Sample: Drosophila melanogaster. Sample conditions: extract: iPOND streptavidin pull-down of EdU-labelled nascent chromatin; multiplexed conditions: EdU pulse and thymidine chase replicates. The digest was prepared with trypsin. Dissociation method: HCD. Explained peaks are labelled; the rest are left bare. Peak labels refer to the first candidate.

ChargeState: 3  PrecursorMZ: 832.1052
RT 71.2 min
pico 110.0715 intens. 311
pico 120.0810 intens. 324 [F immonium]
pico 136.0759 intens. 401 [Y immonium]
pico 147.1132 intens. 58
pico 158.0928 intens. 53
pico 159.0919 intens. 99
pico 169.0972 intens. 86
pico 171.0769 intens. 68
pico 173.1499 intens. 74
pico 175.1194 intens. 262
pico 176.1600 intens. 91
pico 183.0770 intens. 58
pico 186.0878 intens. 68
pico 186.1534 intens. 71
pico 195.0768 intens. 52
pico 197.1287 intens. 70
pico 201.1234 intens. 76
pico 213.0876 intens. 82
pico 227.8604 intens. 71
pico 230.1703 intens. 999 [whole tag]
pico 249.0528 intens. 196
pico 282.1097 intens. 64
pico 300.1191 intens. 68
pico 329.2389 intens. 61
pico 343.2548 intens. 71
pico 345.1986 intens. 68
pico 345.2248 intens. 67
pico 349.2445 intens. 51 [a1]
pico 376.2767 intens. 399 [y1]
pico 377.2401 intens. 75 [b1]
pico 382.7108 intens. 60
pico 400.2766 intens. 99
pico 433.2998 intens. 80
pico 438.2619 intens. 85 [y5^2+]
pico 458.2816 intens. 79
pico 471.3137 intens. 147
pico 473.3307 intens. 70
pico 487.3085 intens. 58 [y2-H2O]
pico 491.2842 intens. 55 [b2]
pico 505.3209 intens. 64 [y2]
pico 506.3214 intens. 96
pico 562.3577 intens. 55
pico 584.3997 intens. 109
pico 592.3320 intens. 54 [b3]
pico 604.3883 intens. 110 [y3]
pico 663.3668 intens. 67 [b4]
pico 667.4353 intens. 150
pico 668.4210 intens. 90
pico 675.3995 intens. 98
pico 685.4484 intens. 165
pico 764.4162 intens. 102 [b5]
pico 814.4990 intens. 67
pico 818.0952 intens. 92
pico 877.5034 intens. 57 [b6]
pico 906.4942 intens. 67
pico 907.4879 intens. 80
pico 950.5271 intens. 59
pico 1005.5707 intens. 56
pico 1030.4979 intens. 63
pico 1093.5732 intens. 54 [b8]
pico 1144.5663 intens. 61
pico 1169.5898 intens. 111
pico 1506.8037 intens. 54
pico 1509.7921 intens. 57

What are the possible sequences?
(+229.16)-FNTATLESTYFDRDVEK(+229.16)
Confidence: 0.90